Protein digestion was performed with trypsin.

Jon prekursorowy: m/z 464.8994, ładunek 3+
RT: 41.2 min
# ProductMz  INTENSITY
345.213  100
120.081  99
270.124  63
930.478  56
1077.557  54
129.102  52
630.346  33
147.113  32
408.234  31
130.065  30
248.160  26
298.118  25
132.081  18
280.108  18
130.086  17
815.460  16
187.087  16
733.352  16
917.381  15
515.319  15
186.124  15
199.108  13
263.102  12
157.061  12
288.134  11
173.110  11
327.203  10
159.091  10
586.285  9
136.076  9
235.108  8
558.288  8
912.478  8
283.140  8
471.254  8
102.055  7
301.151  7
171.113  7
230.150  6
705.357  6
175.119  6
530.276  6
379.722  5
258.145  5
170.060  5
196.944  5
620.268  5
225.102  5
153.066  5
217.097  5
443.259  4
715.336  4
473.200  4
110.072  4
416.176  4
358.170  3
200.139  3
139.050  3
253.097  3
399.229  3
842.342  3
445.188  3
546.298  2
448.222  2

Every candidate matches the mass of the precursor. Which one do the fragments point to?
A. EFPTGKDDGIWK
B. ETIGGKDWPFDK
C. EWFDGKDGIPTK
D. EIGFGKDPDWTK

C: EWFDGKDGIPTK. Tally of matched b and y ions: 2 for A, 1 for B, 10 for C and 2 for D.

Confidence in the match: very strong, 99%
Fragment assignments:
y3: 345.213
immonium F: 120.081
y10: 1077.557
y1-H2O: 129.102
y6: 630.346
y1: 147.113
y8++: 408.234
y2: 248.160
b2-H2O: 298.118
y1-NH3: 130.086
y8: 815.460
b8-H2O: 917.381
y5: 515.319
int. GK: 186.124
int. PT: 199.108
int. FD: 263.102
a2: 288.134
y3++: 173.110
y3-H2O: 327.203
immonium W: 159.091
int. FD-CO: 235.108
y9-H2O: 912.478
a1: 102.055
int. DGK: 301.151
int. GI: 171.113
y2-H2O: 230.150
y10-H2O++: 530.276
y7++: 379.722
int. DGKD: 416.176
int. GKDG: 358.170
y8-H2O++: 399.229
b3-H2O: 445.188
int. FDGK: 448.222